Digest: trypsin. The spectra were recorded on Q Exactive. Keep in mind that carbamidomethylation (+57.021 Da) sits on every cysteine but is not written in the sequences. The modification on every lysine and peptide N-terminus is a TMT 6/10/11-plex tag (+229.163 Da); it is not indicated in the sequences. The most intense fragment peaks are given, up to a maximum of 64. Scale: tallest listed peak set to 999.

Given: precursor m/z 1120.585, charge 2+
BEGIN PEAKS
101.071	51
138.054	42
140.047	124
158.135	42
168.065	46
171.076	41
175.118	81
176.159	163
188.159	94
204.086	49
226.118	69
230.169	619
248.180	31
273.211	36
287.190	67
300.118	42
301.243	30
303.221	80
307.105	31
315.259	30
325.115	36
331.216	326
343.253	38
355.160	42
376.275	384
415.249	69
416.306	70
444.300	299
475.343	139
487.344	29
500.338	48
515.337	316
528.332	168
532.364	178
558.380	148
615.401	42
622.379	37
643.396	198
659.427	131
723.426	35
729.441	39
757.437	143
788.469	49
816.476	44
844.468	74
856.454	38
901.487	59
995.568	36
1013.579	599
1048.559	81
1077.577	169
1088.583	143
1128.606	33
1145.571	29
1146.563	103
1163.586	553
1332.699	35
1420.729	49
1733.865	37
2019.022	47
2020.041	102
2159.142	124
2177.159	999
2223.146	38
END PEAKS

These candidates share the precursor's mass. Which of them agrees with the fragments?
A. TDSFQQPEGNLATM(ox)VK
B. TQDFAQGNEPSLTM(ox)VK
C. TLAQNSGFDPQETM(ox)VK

Option C, TLAQNSGFDPQETM(ox)VK.

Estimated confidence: 99%
Fragment assignments: imm. Q (101.071), whole tag (230.169), a1 (303.221), b1 (331.216), internal PQE (355.160), y1 (376.275), a2 (416.306), b2 (444.300), y2 (475.343), a3 (487.344), b3 (515.337), y3-CH4SO (558.380), a4 (615.401), y3 (622.379), b4 (643.396), y4-CH4SO (659.427), y4 (723.426), a5 (729.441), b5 (757.437), y5-CH4SO (788.469), a6 (816.476), b6 (844.468), b7 (901.487), y7-CH4SO (1013.579), b8 (1048.559), y7 (1077.577), precursor-CH4SO(2+) (1088.583), y8-CH4SO (1128.606), b9-H2O (1145.571), b9-NH3 (1146.563), b9 (1163.586), y10-CH4SO (1332.699)